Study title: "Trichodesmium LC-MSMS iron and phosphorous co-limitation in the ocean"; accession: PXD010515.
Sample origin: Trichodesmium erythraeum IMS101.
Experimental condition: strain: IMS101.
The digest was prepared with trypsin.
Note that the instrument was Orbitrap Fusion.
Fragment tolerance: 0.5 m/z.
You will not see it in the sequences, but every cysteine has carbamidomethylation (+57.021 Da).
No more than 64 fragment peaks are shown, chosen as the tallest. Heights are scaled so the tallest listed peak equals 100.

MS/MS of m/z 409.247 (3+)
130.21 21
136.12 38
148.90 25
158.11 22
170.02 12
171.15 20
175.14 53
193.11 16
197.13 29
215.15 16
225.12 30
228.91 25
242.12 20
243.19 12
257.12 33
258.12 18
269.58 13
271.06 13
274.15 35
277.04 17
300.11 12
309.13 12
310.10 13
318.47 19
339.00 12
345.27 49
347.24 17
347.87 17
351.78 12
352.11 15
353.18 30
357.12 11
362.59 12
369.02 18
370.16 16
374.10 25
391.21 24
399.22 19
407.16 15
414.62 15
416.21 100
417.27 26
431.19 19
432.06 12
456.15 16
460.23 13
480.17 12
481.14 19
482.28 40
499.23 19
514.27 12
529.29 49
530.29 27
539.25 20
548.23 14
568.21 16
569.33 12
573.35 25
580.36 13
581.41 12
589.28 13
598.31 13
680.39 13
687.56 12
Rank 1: QLQEVVLAAVR
How sure: almost certain
PTMs: none | Chemical formula: C54H96N16O16 | Intensity explained: 34% | Bond coverage: 8 of 10 | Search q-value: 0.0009 | From protein: Transcription antitermination protein NusB (nusB, Q118A6) | Protein positions: 31-41 | Species: Trichodesmium erythraeum | Measured neutral mass: 1224.719 Da
What each peak is:
130.21 21 unassigned
136.12 38 unassigned
148.90 25 unassigned
158.11 22 y1-17
170.02 12 unassigned
171.15 20 unassigned
175.14 53 y1
193.11 16 unassigned
197.13 29 unassigned
215.15 16 unassigned
225.12 30 b2-17
228.91 25 unassigned
242.12 20 b2
243.19 12 unassigned
257.12 33 unassigned
258.12 18 unassigned
269.58 13 unassigned
271.06 13 unassigned
274.15 35 y2
277.04 17 unassigned
300.11 12 unassigned
309.13 12 unassigned
310.10 13 unassigned
318.47 19 unassigned
339.00 12 unassigned
345.27 49 y3
347.24 17 unassigned
347.87 17 unassigned
351.78 12 unassigned
352.11 15 unassigned
353.18 30 b3-17
357.12 11 unassigned
362.59 12 unassigned
369.02 18 unassigned
370.16 16 unassigned
374.10 25 unassigned
391.21 24 unassigned
399.22 19 y4-17
407.16 15 unassigned
414.62 15 unassigned
416.21 100 y4
417.27 26 y4 13C
431.19 19 unassigned
432.06 12 unassigned
456.15 16 unassigned
460.23 13 unassigned
480.17 12 unassigned
481.14 19 unassigned
482.28 40 unassigned
499.23 19 b4
514.27 12 unassigned
529.29 49 y5
530.29 27 unassigned
539.25 20 unassigned
548.23 14 unassigned
568.21 16 unassigned
569.33 12 unassigned
573.35 25 unassigned
580.36 13 unassigned
581.41 12 unassigned
589.28 13 unassigned
598.31 13 b5
680.39 13 unassigned
687.56 12 unassigned